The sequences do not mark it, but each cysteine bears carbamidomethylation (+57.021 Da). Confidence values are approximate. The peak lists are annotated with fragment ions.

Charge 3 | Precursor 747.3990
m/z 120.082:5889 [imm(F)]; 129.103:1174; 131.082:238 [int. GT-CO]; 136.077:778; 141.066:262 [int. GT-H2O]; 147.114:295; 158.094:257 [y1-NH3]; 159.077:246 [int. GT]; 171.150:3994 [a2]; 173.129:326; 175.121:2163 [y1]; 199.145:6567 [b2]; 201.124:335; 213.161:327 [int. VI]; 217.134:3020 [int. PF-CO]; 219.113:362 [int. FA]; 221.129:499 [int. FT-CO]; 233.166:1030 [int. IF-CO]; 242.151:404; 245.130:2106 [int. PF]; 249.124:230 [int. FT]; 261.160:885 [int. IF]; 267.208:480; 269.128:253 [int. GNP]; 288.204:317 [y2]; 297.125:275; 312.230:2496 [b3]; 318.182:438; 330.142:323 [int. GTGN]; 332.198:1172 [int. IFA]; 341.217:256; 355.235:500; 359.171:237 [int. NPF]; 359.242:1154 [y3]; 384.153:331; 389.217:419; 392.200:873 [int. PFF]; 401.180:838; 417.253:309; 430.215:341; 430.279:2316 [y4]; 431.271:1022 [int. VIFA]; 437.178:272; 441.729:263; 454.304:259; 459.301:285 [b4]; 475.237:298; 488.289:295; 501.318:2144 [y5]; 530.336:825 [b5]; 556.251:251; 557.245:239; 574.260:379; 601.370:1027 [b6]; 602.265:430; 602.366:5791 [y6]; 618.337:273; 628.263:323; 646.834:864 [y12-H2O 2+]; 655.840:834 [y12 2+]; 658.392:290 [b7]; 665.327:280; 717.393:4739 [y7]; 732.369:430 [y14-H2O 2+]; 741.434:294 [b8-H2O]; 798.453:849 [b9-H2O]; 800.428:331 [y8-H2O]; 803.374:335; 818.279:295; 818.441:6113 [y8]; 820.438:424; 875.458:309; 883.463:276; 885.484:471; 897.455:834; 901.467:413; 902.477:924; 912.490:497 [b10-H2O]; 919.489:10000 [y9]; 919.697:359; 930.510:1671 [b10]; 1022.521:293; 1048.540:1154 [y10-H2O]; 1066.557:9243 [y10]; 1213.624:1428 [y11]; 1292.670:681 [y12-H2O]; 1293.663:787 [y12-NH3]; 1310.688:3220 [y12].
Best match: VVIFAAGTGNPFFTTDTAAALR (99%)
Mods: none
Chemical formula: C103H158N26O30
Mass error: +5.1 ppm
Intensity explained: 85%
Cleavages seen: 18 of 21
Neutral mass: 2239.175 Da
Stretches of unproven order: T8-N10

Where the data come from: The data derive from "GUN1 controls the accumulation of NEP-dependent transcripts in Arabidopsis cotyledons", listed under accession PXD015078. This sample is of Arabidopsis thaliana origin. Recorded for this sample: strain: Col-0; genotype: wild type; material: seedlings (cotyledons); treatment: lincomycin; time: 6 days after sowing; extract: soluble protein fraction. Protease for the digest: trypsin. Instrument of acquisition: Q Exactive.